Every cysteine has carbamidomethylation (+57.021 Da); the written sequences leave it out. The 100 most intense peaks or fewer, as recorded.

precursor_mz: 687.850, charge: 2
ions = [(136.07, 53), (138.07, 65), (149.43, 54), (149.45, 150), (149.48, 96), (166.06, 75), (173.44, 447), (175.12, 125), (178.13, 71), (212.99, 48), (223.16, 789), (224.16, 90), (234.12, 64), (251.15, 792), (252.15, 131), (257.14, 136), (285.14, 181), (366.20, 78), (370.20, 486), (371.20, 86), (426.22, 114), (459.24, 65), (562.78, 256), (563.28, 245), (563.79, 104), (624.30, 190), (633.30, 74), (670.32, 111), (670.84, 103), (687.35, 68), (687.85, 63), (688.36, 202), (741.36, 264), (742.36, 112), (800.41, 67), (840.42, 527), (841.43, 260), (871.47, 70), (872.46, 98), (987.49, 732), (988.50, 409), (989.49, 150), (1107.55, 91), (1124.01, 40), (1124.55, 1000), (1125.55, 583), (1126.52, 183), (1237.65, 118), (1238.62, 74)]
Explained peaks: 136.07 = immonium Y | 175.12 = y1 | 223.16 = a2 | 224.16 = a2 13C | 251.15 = b2 | 252.15 = b2 13C | 257.14 = internal-HF-CO | 285.14 = internal-HF | 370.20 = b3-H2O | 371.20 = b3-H2O 13C | 562.78 = y9^2 | 563.28 = y9^2 13C | 563.79 = y9^2 13C2 | 687.85 = precursor^2 | 741.36 = y6 | 742.36 = y6 13C | 840.42 = y7 | 987.49 = y8 | 988.50 = y8 13C | 989.49 = y8 13C2 | 1124.55 = y9 | 1125.55 = y9 13C | 1237.65 = y10
Ranking:
#1 HLHFVSTNTYR (99%)
Formula: C62H91N19O17
Intensity explained: 72%
From protein: DNA polymerase III, beta subunit (dnaN, D5RFT5)
Position in protein: 169-179
Species: Fusobacterium nucleatum
Observed mass: 1373.685 Da
Order not shown by the fragments: S6-Y10

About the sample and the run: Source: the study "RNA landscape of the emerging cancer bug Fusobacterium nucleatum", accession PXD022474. Organism: Fusobacterium nucleatum subsp. nucleatum ATCC 23726. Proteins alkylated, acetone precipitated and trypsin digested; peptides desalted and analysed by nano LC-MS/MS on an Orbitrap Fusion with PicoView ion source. Sample details: strain: ATCC 23726. Digestion of the proteins employed trypsin. How were the spectra acquired? On Orbitrap Fusion, using HCD.